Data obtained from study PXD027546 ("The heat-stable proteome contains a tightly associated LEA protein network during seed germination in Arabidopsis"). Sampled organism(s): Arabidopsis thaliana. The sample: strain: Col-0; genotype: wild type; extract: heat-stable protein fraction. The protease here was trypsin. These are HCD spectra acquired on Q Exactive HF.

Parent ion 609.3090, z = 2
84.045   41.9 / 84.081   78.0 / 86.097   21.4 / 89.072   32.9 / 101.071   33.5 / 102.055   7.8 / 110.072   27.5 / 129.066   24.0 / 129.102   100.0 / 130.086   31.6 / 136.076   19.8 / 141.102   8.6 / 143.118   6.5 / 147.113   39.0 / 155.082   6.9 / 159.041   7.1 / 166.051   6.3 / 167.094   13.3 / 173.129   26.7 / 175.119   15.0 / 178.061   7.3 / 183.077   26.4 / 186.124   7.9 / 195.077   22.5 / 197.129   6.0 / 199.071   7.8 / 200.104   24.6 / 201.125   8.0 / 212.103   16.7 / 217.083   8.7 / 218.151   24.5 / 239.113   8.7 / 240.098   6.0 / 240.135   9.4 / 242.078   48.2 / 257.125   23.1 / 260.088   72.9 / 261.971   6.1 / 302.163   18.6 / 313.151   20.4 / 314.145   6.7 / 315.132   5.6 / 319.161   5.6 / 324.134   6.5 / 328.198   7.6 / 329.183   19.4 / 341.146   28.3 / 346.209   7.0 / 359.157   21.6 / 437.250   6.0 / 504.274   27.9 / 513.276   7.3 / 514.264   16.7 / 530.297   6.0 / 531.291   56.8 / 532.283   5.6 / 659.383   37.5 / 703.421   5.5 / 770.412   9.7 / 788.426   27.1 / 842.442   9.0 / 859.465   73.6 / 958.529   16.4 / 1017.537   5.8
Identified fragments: immonium E-H2O 84.045 | immonium K-NH3 84.081 | immonium Q 101.071 | immonium E 102.055 | y1-H2O 129.102 | y1-NH3 130.086 | y1 147.113 | b1 159.041 | KG internal 186.124 | QA internal 200.104 | y2-NH3 201.125 | y2 218.151 | b2-H2O 242.078 | QQ internal 257.125 | b2 260.088 | GQQ internal 314.145 | y3-H2O 328.198 | y3-NH3 329.183 | b3-H2O 341.146 | y3 346.209 | b3 359.157 | y5-NH3 514.264 | y10 2+ 530.297 | y5 531.291 | y6 659.383 | y7-H2O 770.412 | y7 788.426 | y8-NH3 842.442 | y8 859.465 | y9 958.529
Proposed sequence: [Carbamyl]-DTVAEKGQQAK
Estimated confidence: 0.90
Mods: carbamylation on the N-terminus
Elemental formula: C49H84N16O20
Explained intensity: 67%
Bonds covered: 9 of 10
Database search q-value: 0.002
Measured neutral mass: 1216.603 Da